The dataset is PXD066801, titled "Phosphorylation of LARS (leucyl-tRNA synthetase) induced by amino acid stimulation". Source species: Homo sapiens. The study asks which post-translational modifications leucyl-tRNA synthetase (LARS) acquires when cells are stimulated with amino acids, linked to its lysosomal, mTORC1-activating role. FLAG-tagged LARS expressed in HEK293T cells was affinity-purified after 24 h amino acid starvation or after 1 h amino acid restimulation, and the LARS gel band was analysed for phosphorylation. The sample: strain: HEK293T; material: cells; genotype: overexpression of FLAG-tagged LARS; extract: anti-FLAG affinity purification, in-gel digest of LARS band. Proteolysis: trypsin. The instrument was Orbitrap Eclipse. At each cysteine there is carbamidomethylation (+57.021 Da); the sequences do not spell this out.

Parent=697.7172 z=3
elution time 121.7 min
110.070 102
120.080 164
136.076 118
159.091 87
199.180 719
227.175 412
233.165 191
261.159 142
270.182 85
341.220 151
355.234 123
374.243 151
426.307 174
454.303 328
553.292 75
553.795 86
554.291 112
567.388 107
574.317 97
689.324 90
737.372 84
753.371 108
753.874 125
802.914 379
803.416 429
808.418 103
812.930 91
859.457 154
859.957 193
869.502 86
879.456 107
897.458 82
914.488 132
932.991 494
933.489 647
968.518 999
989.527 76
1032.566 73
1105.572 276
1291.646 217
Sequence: LIFIVDVWHPELTPQQR
Reliability: almost certain, 99%
PTMs: none
Chemical formula: C99H151N25O25
Theoretical neutral mass: 2090.1313 Da
Mass error: -0.7 ppm
Matched intensity: 74%
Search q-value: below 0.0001
Observed mass: 2090.130 Da
Annotation:
110.070 102 (Imm-H)
120.080 164 (Imm-F)
136.076 118 (?)
159.091 87 (Imm-W)
199.180 719 (a2)
227.175 412 (b2)
233.165 191 (int IF-CO)
261.159 142 (int IF)
270.182 85 (?)
341.220 151 (?)
355.234 123 (?)
374.243 151 (b3)
426.307 174 (?)
454.303 328 (?)
553.292 75 (y9²⁺)
553.795 86 (y9²⁺+i)
554.291 112 (?)
567.388 107 (?)
574.317 97 (?)
689.324 90 (?)
737.372 84 (?)
753.371 108 (y12²⁺)
753.874 125 (y12²⁺+i)
802.914 379 (y13²⁺)
803.416 429 (y13²⁺+i)
808.418 103 (?)
812.930 91 (?)
859.457 154 (y14²⁺)
859.957 193 (y14²⁺+i)
869.502 86 (?)
879.456 107 (?)
897.458 82 (?)
914.488 132 (?)
932.991 494 (y15²⁺)
933.489 647 (y15²⁺+i)
968.518 999 (y8)
989.527 76 (y16²⁺)
1032.566 73 (?)
1105.572 276 (y9)
1291.646 217 (y10)